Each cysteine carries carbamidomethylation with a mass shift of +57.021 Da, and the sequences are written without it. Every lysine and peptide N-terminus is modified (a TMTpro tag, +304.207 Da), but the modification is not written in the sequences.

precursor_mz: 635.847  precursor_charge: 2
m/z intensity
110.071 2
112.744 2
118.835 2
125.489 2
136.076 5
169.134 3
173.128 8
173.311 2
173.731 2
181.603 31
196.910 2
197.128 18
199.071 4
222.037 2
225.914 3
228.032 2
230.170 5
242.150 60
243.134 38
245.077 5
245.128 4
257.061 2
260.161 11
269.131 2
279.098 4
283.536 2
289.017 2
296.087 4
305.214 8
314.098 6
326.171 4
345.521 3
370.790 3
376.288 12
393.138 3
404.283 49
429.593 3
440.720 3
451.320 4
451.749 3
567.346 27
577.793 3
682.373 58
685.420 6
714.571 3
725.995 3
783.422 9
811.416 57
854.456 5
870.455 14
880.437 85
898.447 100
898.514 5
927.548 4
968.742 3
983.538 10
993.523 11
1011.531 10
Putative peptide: VYDESIQL (confident, 99%)
Chemical formula: C51[13C]7H92N10[15N]2O19
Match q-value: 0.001
Source protein: Prolow-density lipoprotein receptor-related protein 1 (Lrp1, Q91ZX7)
Protein positions: 1836-1843
Precursor neutral mass: 1269.679 Da
Peptide ends: one end was not made by the enzyme
Order not fixed by the main ion series: Q7-L8
Matched peaks: Y immonium (136.076), y2-H2O (242.150), y2-NH3 (243.134), internal DE (245.077), y2 (260.161), internal YD (279.098), intact tag (305.214), a1 (376.288), b1 (404.283), b2 (567.346), b3 (682.373), a4 (783.422), b4 (811.416), a5 (870.455), b5-H2O (880.437), b5 (898.447), a6 (983.538), b6-H2O (993.523), b6 (1011.531)

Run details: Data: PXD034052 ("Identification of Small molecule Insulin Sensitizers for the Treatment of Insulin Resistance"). The sample under study is from Mus musculus. Reduction, alkylation, SP3 cleanup, trypsin/Lys-C digestion, TMTpro-16plex labelling, pooling, basic pH reverse-phase fractionation (24 fractions, 12 analysed), stage-tip desalting, LC-MS/MS on Orbitrap Eclipse. The sample: multiplex: pooled TMTpro-16plex channels of mixed experimental conditions. The digest was prepared with trypsin. The instrument was Orbitrap Eclipse, and the fragmentation method was HCD.